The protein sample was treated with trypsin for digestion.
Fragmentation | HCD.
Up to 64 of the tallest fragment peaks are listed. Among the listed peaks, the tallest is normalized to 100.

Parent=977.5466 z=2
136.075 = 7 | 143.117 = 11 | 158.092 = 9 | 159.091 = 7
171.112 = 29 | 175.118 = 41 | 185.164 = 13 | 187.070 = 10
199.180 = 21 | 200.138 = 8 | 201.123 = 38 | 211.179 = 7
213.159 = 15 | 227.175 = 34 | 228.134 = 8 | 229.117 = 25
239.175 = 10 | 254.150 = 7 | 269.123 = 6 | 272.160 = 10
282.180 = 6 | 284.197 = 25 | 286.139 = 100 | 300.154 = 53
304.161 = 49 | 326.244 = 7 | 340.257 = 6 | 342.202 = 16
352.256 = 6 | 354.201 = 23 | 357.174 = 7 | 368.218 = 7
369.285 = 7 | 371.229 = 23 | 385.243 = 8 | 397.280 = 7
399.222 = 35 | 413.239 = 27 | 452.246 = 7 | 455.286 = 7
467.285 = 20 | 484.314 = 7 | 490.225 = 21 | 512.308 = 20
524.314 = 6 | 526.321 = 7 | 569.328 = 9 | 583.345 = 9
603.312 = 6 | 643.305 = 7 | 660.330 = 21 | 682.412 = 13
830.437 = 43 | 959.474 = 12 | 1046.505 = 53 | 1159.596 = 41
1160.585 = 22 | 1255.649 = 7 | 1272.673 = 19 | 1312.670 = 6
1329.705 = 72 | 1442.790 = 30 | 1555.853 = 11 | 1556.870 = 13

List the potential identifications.
VADILLGLLSEGLGLGEER
Chance of being right: 0.99

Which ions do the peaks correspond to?
286.139: b3
1329.705: y13
300.154: internal ADI
1046.505: y10
304.161: y2
830.437: y8
175.118: y1
1159.596: y11
201.123: internal LS
399.222: b4
227.175: internal IL
1442.790: y14
171.112: b2
413.239: internal ADIL
229.117: internal DI
284.197: internal LLG
371.229: a4
660.330: y6
199.180: internal IL-CO
490.225: y4
512.308: b5
1272.673: y12
342.202: internal DIL
682.412: b7
1556.870: y15 M+1
959.474: y9
143.117: a2
1555.853: y15
187.070: internal AD
158.092: y1-NH3
228.134: internal GLG
643.305: y6-NH3
1255.649: y12-NH3
357.174: internal EGLG
484.314: a5
455.286: internal DILL
397.280: internal ILLG
340.257: internal ILL
1312.670: y13-NH3
603.312: y5

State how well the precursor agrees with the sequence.
The error is +0.2 ppm relative to the theoretical m/z of 977.5464.

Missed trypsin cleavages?
No site was missed.